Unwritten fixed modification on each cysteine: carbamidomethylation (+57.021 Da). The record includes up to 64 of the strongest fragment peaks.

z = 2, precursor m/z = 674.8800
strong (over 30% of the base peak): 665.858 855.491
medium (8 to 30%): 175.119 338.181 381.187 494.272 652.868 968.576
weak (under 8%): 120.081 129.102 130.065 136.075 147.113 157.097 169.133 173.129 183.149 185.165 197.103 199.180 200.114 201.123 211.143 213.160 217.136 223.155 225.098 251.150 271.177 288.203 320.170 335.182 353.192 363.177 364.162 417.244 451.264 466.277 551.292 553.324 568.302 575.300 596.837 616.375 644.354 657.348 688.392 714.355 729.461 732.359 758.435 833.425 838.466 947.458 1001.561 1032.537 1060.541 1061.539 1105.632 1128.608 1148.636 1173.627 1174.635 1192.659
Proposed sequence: (carb)-ISHLPLVEELR
P(correct): 0.99
Intensity explained: 65%; Taxon: Homo sapiens; Precursor neutral mass: 1347.745 Da; Order not fixed by the main ion series: L6-E8
Fragment annotation: 129.102 a1, 157.097 b1, 175.119 y1, 183.149 int LP-CO, 185.165 int LV-CO, 197.103 int SH-CO, 211.143 int LP, 213.160 int LV, 223.155 int HL-CO, 225.098 int SH, 251.150 int HL, 271.177 y2-NH3, 288.203 y2, 320.170 int SHL-H2O, 338.181 int SHL, 353.192 a3, 363.177 b3-H2O, 381.187 b3, 417.244 y3, 466.277 a4, 494.272 b4, 553.324 y9^2, 596.837 y10^2, 758.435 y6, 838.466 y7-NH3, 855.491 y7, 968.576 y8, 1105.632 y9, 1174.635 b10, 1192.659 y10

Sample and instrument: Biological source: Homo sapiens. Experimental condition: run type: fraction series; strain: HEK293; material: cells; fraction: 06. The digestion used trypsin. The method of fragmentation was HCD.